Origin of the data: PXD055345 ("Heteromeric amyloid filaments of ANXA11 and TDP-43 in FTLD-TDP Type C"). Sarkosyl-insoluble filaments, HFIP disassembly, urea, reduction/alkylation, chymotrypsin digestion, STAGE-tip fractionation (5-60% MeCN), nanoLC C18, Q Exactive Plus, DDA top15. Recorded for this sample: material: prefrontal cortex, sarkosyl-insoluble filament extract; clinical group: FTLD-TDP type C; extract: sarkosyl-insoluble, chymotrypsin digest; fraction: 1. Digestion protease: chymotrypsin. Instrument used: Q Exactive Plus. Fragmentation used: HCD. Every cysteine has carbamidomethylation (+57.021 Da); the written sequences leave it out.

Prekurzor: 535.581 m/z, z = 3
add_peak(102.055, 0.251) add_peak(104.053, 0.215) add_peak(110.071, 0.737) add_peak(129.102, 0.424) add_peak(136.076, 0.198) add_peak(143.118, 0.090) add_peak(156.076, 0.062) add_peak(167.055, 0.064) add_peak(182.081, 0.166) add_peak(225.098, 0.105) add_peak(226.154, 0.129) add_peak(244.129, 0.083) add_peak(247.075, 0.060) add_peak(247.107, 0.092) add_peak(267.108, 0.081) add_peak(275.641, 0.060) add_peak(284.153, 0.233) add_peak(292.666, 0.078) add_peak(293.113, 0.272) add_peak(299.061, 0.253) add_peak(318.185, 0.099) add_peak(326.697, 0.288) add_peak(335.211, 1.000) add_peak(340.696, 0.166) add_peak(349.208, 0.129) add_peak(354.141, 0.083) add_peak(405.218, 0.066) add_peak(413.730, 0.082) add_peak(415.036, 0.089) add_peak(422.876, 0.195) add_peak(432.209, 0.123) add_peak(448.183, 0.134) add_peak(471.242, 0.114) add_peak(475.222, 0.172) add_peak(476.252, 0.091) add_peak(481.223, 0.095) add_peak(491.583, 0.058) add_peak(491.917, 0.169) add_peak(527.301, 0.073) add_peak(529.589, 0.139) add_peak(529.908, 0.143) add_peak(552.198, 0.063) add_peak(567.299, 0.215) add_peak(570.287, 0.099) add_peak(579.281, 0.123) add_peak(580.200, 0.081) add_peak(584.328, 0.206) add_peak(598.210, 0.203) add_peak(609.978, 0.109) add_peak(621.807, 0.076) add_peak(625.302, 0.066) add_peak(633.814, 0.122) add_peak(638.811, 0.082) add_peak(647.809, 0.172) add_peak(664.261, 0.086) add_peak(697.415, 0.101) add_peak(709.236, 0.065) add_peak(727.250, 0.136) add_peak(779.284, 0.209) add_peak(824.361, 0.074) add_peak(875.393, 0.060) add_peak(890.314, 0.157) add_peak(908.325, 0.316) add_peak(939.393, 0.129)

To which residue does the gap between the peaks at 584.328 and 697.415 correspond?
A residue mass of 113.084, that of leucine or isoleucine (L/I), matches the observed gap of 113.087.

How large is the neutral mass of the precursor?
The neutral mass is 1603.721 Da, from (m/z − 1.00728) × 3.

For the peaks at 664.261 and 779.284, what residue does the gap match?
Gap: 115.023 | Match: aspartate (D) | Residue mass: 115.027

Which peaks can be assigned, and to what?
182.081 -> y1 +Y, 448.183 -> y3 +HE, 664.261 -> y5 +ES, 779.284 -> y6 +D, 908.325 -> y7 +E, 527.301 -> b4, 584.328 -> b5 +G, 292.666 -> b5++, 697.415 -> b6 +I, 349.208 -> b6++, 413.730 -> b7++ +E, 471.242 -> b8++ +D, 579.281 -> b10++ +ES, 647.809 -> b11++ +H, 293.113 -> y2-H2O, 890.314 -> y7-H2O, 567.299 -> b5-NH3, 284.153 -> b5-NH3++, 340.696 -> b6-NH3++, 405.218 -> b7-NH3++, 638.811 -> b11-H2O++, 529.908 -> precursor-NH3+++, 225.098 -> int(SH), 267.108 -> int(HE), 354.141 -> int(ESH), 102.055 -> immonium E, 110.071 -> immonium H, 136.076 -> immonium Y

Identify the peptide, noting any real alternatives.
KRQNGIEDESHEY 0.99

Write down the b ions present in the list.
b4, b5, b6, b7, b8, b10 and b11.

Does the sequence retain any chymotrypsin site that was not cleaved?
None.

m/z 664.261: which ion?
At m/z 664.261 the ion is y5, which denotes the last 5 residues (ESHEY), charge 1+.